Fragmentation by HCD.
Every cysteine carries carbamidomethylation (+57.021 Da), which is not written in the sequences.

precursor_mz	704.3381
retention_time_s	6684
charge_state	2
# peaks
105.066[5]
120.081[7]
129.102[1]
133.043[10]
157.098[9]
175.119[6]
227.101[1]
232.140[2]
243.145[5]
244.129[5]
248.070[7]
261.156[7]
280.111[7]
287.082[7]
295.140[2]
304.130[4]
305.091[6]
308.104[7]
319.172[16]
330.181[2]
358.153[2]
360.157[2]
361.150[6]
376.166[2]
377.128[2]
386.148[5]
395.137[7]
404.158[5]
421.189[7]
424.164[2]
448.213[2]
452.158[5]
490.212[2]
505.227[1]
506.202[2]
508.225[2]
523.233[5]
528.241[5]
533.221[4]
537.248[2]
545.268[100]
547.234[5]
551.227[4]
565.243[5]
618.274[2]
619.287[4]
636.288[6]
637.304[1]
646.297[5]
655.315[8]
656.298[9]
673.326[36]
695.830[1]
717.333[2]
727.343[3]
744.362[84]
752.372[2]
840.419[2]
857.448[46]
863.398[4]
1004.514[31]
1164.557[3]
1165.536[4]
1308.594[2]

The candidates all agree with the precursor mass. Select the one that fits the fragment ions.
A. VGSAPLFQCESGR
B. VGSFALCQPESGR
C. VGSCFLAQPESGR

The answer is C. In terms of matched b and y ions, the counts are 8 for A, 11 for B and 16 for C.

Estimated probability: 0.99
Ion assignments:
- F immonium, 120.081
- a2, 129.102
- C(cam) immonium, 133.043
- b2, 157.098
- y1, 175.119
- internal PE, 227.101
- y2, 232.140
- b3, 244.129
- internal SC, 248.070
- internal CF-28, 280.111
- internal GSC-18, 287.082
- internal GSC, 305.091
- internal CF, 308.104
- y3, 319.172
- a4, 376.166
- internal SCF-18, 377.128
- b4-18, 386.148
- internal SCF, 395.137
- b4, 404.158
- internal CFL, 421.189
- y4, 448.213
- internal GSCF, 452.158
- internal SCFL, 508.225
- a5, 523.233
- y5-17, 528.241
- b5-18, 533.221
- y5, 545.268
- b5, 551.227
- b6-18, 646.297
- y6-18, 655.315
- y6-17, 656.298
- y6, 673.326
- precursor-17^2+, 695.830
- b7-18, 717.333
- y7-17, 727.343
- y7, 744.362
- y8-17, 840.419
- y8, 857.448
- b8, 863.398
- y9, 1004.514
- y10, 1164.557
- y12, 1308.594